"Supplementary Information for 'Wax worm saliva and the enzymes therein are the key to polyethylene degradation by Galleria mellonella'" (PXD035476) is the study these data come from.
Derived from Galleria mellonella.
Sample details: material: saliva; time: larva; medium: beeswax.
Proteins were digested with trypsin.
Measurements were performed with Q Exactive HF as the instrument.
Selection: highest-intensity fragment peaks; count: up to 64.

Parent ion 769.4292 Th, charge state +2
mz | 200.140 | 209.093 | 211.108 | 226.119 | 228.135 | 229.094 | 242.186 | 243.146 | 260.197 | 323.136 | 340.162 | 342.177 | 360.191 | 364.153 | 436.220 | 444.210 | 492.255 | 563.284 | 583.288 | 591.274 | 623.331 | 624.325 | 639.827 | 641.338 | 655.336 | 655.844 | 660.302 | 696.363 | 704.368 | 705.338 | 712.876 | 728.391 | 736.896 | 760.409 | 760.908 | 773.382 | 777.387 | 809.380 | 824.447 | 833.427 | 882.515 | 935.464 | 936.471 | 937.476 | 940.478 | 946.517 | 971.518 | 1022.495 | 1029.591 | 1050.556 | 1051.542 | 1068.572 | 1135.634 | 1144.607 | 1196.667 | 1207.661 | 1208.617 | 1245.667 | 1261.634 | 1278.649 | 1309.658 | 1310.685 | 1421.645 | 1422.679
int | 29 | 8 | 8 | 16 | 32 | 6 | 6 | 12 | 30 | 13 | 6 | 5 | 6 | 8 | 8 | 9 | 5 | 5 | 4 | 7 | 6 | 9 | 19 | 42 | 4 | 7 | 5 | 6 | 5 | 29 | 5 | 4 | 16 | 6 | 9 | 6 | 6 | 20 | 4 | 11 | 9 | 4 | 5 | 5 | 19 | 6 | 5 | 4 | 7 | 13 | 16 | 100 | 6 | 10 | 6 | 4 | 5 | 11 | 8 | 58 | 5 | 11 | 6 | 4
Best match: LNNKPFTVNIDIK with a sodium ion in place of a proton (+21.982 Da) (unlocalised)
Probability: 0.90
Protein match: Arylphorin (LOC113516268, Q24995)
Protein positions: 507-519
Organism: Galleria mellonella
Neutral mass: 1536.844 Da
Fragment assignments: 200.140 = a(2) | 211.108 = b(2)-NH3 | 228.135 = b(2) | 229.094 = internal NN | 242.186 = y(2)-H2O | 243.146 = internal NK | 260.197 = y(2) | 342.177 = b(3) | 639.827 = b(11)++ | 696.363 = b(12)++ | 704.368 = y(12)-NH3++ | 712.876 = y(12)++ | 760.409 = precursor-H2O++ | 760.908 = precursor-NH3++ | 824.447 = y(7) | 971.518 = y(8) | 1050.556 = y(9)-H2O | 1051.542 = y(9)-NH3 | 1068.572 = y(9) | 1196.667 = y(10) | 1278.649 = b(11)